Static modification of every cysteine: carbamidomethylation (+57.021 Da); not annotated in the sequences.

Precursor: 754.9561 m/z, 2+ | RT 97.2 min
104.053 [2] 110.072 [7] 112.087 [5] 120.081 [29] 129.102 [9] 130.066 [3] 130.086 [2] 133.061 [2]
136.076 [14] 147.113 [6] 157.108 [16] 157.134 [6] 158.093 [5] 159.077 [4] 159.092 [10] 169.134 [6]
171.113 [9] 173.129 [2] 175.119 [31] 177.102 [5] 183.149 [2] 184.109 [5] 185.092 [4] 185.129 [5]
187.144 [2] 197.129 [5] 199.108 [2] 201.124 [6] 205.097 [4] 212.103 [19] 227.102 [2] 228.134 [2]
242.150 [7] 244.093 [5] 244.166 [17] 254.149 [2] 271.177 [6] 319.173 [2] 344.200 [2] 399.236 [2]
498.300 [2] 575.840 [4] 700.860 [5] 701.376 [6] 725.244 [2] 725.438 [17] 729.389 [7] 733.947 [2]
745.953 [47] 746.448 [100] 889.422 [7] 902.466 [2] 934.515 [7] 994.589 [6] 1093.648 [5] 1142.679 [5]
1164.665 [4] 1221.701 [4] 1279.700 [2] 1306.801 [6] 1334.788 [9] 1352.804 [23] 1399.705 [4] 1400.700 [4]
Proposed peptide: RPLWSGLALVGALR (99%)
Modifications: none | Elemental formula: C70H117N21O16 | Monoisotopic mass: 1507.8987 Da | Share of listed intensity explained: 57% | Bonds covered: 7 of 13 | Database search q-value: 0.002 | Measured neutral mass: 1507.898 Da
Explained peaks: 175.119 -> y1 | 1142.679 -> y11 | 1352.804 -> y13 | 994.589 -> b9 | 1093.648 -> b10 | 575.840 -> b11^2 | 1221.701 -> b12 | 1334.788 -> b13 | 157.108 -> y1-H2O | 158.093 -> y1-NH3 | 271.177 -> y2-NH3 | 399.236 -> y4-NH3 | 498.300 -> y5-NH3 | 1306.801 -> a13 | 745.953 -> precursor-H2O^2 | 746.448 -> precursor-NH3^2 | 157.134 -> LA-CO internal | 171.113 -> GL internal | 185.129 -> LA internal | 228.134 -> VGA internal | 242.150 -> GLA internal | 112.087 -> Imm-R-NH3 | 159.092 -> Imm-W

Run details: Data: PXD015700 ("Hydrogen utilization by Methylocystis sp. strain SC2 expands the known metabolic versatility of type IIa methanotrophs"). The sample analysed here came from Methylocystis hydrogenophila. Proteins were digested with trypsin. Analysis was carried out on Q Exactive.